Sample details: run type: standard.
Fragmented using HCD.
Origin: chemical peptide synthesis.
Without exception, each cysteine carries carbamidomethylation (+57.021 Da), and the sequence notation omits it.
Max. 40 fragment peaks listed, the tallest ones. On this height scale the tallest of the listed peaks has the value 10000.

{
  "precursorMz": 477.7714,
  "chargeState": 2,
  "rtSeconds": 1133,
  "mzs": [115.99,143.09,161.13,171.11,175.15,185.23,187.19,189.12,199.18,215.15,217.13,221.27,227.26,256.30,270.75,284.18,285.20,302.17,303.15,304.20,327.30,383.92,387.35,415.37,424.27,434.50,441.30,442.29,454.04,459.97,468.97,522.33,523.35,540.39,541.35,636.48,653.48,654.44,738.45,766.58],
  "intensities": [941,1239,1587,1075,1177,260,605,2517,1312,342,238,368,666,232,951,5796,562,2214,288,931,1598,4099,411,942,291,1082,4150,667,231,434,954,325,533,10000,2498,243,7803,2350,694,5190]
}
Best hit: STLIVHER
Certainty: low, 60%
Peak annotations:
302.17  b3